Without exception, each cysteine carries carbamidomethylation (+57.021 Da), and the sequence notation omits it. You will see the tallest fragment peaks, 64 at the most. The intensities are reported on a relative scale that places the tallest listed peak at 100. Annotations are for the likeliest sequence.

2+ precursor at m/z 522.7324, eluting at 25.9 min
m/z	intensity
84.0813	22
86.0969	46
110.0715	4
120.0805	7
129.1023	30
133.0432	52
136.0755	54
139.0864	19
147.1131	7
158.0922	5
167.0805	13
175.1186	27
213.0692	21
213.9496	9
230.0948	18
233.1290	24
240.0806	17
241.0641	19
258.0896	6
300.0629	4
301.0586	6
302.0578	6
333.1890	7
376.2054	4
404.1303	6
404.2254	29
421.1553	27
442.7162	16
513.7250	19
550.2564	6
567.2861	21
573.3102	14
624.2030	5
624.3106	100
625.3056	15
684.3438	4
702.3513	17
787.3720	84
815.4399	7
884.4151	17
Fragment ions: 175.1186 -> y1 +R, 333.1890 -> y3 +GT, 404.2254 -> y4 +A, 567.2861 -> y5 +Y, 624.3106 -> y6 +G, 787.3720 -> y7 +Y, 884.4151 -> y8 +P, 442.7162 -> y8 2+, 258.0896 -> b2 +CP, 421.1553 -> b3 +Y, 158.0922 -> y1-NH3, 550.2564 -> y5-NH3, 240.0806 -> b2-H2O, 133.0432 -> a1, 230.0948 -> a2, 513.7250 -> precursor-H2O 2+, 136.0755 -> imm. Y
Best match: CPYGYAGTR
How sure: near certain
Lower-ranked matches: n/a
Modified residues: only the fixed ones | Precursor error: +0.7 ppm | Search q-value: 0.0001 | Neutral mass: 1043.450 Da | Order not shown by the fragments: G7-T8

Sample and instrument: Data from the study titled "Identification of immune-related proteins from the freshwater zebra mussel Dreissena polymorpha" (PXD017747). This sample is of Dreissena polymorpha origin. The digesting enzyme was trypsin. Instrument of acquisition: Q Exactive HF.